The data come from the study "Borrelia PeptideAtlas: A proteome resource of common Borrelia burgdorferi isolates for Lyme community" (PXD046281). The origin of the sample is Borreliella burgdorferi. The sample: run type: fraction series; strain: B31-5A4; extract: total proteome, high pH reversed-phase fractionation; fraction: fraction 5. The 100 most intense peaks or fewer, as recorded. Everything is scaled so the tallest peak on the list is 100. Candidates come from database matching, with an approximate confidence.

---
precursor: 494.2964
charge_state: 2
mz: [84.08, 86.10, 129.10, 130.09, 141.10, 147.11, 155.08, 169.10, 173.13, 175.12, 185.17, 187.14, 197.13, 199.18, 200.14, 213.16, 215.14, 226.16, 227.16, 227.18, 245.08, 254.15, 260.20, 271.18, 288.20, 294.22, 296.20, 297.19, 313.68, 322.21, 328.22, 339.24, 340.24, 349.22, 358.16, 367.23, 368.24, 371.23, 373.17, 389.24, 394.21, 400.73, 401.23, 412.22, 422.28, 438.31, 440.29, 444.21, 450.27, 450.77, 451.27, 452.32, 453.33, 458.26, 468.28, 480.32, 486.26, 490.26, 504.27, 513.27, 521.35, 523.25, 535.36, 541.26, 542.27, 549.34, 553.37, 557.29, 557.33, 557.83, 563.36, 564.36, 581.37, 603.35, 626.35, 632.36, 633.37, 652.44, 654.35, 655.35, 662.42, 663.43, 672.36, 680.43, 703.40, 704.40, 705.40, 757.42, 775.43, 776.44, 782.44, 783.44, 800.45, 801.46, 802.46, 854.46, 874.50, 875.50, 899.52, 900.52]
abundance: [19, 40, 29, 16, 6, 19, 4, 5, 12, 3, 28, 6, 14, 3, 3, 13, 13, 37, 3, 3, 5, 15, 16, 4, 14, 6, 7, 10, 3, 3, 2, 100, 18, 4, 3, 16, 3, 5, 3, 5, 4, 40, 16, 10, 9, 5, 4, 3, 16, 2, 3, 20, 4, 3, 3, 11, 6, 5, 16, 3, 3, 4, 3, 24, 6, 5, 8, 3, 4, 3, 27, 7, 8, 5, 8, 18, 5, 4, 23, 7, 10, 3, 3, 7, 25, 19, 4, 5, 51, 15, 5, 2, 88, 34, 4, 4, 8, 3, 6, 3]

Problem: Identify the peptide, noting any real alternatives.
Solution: PKIEIM(+15.99)LK
Chance of being right: 0.99

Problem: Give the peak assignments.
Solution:
ion	m/z
b3	339.24
imm. L/I	86.10
b2	226.16
y1-H2O	129.10
b5-H2O	563.36
y1	147.11
imm. K-NH3	84.08
b3 13C	340.24
b4-H2O	450.27
y1-NH3	130.09
y2	260.20
a5	553.37
b5	581.37
b5-H2O 13C	564.36
internal-KIE	371.23
a4	440.29
b2 13C	227.16
b4	468.28
b3-NH3	322.21
b4-H2O 13C	451.27

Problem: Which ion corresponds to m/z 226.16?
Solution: m/z 226.16 is b2: the first 2 residues (PK), charge 1+.

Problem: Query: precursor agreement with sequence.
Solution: The error is -5.3 ppm, given a calculated m/z of 494.2990.

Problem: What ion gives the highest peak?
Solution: Peak at m/z 339.24, assigned b3: the first 3 residues (PKI), charge 1+.